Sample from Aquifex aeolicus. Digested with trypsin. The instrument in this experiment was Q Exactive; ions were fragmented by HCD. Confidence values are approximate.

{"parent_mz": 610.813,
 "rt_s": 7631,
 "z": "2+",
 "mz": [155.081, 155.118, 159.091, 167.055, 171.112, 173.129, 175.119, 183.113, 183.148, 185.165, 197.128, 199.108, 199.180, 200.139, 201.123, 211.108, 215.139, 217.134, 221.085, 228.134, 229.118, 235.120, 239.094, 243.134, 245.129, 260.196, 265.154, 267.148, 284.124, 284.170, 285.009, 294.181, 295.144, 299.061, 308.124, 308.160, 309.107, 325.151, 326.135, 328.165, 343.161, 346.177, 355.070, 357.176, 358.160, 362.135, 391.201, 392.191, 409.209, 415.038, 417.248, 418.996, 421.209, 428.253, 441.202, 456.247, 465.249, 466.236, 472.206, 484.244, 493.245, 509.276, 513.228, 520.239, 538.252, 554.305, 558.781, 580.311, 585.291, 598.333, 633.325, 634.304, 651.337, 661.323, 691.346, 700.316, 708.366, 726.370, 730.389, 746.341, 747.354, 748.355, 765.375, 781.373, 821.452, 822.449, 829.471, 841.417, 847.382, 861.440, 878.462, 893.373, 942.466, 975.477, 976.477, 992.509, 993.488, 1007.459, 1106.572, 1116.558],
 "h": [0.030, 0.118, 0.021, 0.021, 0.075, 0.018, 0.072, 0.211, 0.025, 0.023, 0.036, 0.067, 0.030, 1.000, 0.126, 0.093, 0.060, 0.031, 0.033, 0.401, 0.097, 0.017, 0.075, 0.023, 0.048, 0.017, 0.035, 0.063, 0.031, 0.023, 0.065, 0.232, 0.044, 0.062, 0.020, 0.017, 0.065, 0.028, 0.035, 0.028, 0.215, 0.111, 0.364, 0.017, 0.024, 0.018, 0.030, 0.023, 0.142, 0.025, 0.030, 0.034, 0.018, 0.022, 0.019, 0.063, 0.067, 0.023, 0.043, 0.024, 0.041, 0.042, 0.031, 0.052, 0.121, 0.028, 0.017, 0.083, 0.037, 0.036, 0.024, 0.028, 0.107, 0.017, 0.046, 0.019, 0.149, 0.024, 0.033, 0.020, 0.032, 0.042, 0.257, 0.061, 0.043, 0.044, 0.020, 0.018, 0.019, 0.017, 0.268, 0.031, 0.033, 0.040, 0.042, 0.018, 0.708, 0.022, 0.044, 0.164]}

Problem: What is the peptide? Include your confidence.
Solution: NLDLNLEDFK, confident

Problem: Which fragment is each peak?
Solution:
a2: 200.14
internal LD-CO: 201.12
b2-NH3: 211.11
internal LE-CO: 215.14
b2: 228.13
internal LD: 229.12
internal LE: 243.13
y2: 294.18
b3-H2O: 325.15
b3-NH3: 326.14
b3: 343.16
internal NLE: 357.18
internal LED: 358.16
y3-H2O: 391.20
y3: 409.21
a4: 428.25
b4: 456.25
internal NLED: 472.21
y4-H2O: 520.24
y4: 538.25
y5-H2O: 633.33
y5-NH3: 634.30
y5: 651.34
y6-NH3: 748.36
y6: 765.38
y7-NH3: 861.44
y7: 878.46
y8-H2O: 975.48
y8-H2O 13C: 976.48
y8: 993.49
y9: 1106.57

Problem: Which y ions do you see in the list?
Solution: y2, y3, y4, y5, y6, y7, y8 and y9.

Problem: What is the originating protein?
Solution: Glycine--tRNA ligase beta subunit (glyS, O67898), residues 486 to 495.

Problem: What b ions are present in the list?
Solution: b2, b3 and b4.

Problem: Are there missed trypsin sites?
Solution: Zero missed sites.